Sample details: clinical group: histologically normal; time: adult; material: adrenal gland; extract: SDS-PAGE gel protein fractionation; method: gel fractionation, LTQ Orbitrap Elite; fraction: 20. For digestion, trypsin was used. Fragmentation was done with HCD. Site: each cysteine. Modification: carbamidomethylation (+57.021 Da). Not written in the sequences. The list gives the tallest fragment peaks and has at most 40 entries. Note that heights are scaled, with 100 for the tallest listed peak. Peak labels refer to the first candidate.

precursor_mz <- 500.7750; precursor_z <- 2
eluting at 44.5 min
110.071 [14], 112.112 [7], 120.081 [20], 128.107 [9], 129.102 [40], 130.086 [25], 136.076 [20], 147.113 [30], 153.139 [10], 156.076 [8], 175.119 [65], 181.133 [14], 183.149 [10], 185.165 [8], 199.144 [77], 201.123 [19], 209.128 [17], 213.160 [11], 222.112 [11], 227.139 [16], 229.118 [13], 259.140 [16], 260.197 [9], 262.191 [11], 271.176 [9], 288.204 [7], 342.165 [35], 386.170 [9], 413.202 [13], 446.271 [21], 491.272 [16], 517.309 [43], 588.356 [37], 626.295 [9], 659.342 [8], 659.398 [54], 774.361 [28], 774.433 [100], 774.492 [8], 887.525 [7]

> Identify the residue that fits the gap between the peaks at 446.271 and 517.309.
Between the peaks lies a gap of 71.038, matching alanine (A), for which the residue mass is 71.037.

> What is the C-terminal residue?
The residue is arginine (R).

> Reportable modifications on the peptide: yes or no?
Yes, specifically acetylation on the N-terminus.

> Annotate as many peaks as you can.
175.119: y1, 199.144: a2, 209.128: b2-H2O, 227.139: b2, 259.140: y2-NH3, 342.165: b3, 413.202: b4, 446.271: y4, 517.309: y5

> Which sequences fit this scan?
1) (+42.01)-ALDAAAGITR - 99%

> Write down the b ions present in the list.
b2, b3 and b4.

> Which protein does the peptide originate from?
Receptor expression-enhancing protein 6 (REEP6, Q96HR9), residues 162 to 171.

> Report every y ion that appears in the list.
y1, y4 and y5.